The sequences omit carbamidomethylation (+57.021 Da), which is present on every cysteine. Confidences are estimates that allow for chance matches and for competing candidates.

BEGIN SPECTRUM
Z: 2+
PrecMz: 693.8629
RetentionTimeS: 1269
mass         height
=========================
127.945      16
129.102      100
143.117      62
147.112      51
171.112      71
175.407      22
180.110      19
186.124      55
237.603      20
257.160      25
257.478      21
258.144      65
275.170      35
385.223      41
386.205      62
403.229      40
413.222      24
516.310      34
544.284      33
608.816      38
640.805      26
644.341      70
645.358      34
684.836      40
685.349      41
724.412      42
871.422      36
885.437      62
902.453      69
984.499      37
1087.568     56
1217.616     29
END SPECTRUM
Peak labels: y(1)-H2O 129.102, a(2) 143.117, y(1) 147.112, b(2) 171.112, int GK 186.124, y(2)-H2O 257.160, y(2)-NH3 258.144, y(2) 275.170, y(3)-NH3 386.205, y(3) 403.229, y(4) 516.310, y(9)²⁺ 544.284, y(10)²⁺ 608.816, y(11)²⁺ 644.341, y(5) 645.358, precursor-NH3²⁺ 685.349, b(8) 871.422, y(7)-NH3 885.437, y(7) 902.453, b(9) 984.499, y(9) 1087.568
First choice: VAEGKQEEIQQK, probability 0.99
PTMs: none | Calculated mass: 1385.7151 Da | Share of listed intensity explained: 78% | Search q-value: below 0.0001 | From protein: Sarcolemmal membrane-associated protein (SLMAP, Q14BN4) | Position in protein: 323-334 | Organism: Homo sapiens | Measured neutral mass: 1385.711 Da | Order not fixed by the main ion series: G4-K5, Q6-E7

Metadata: Taxon: Homo sapiens. Sample conditions: material: retinal pigment epithelium, organelle-enriched fraction; clinical group: early AMD (Minnesota Grading System stage 2). The digestion used trypsin. What were the spectra measured on? Orbitrap Fusion Lumos.